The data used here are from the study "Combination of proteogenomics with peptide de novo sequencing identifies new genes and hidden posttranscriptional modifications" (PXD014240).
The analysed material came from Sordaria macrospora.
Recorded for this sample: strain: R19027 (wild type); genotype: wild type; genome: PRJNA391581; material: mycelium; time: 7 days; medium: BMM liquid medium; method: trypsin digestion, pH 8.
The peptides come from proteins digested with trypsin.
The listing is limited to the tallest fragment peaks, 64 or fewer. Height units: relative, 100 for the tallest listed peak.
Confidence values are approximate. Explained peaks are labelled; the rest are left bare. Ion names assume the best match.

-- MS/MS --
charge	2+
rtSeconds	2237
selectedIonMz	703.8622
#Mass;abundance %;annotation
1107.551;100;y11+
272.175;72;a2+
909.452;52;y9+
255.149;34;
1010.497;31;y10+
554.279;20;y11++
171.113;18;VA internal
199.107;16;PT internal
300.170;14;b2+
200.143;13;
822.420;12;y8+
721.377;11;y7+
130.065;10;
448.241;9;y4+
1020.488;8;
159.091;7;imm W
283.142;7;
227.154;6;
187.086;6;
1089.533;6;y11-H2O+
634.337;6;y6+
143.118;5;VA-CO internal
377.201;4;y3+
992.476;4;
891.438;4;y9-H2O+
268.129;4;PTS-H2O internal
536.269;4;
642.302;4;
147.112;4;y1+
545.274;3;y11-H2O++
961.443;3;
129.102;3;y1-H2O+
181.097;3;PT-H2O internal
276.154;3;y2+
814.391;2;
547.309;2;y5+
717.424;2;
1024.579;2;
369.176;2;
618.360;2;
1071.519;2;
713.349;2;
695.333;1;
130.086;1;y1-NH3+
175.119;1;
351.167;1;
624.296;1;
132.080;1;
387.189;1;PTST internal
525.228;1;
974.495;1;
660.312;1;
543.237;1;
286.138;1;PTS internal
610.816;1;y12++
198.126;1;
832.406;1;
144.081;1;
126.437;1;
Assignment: WLPTSTSSVATEK
ID confidence: 99%
Modifications: none; Error: +0.7 ppm; Matched intensity: 76%; Backbone bonds with an ion: 12 of 12; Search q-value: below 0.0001; Protein: Uncharacterized protein (SMACR_05894, A0A8S8ZXQ6); Location: 515-527; Taxon: Sordaria macrospora; Measured neutral mass: 1405.710 Da; Residues the ladder does not order: none